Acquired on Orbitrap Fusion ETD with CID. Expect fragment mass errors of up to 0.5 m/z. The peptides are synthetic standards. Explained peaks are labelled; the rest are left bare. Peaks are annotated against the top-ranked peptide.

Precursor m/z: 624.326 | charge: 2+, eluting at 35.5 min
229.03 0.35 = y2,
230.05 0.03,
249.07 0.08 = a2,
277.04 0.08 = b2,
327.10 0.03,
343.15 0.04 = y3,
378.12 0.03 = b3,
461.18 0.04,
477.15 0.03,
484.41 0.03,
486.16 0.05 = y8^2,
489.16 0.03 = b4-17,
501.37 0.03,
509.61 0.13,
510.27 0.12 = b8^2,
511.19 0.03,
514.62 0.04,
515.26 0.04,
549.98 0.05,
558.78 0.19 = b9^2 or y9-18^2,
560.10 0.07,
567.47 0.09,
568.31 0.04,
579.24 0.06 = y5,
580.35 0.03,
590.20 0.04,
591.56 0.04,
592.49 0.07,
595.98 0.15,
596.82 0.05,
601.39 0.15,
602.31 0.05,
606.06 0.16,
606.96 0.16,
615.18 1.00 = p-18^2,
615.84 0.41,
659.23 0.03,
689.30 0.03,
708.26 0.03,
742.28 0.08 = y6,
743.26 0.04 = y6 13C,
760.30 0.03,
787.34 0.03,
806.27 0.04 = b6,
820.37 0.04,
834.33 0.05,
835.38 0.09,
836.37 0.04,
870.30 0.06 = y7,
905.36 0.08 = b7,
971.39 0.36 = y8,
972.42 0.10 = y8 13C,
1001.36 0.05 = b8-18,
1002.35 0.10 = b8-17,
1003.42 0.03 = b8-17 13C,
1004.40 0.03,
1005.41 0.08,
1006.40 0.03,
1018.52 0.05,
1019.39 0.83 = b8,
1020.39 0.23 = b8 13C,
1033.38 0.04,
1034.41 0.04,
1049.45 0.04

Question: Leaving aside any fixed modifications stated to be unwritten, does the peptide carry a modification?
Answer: Negative.

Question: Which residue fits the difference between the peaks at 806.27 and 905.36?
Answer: The peaks are 99.09 apart, matching valine (V) with residue mass 99.07.

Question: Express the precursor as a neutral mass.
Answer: Applying (m/z − 1.00728) × 2 yields 1246.637 Da.

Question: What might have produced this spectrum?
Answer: LYTQYHVNPL - near certain, 99%

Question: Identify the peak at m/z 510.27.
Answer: The peak at m/z 510.27 is assigned to b8^2, which represents the first 8 residues (LYTQYHVN), charge 2+.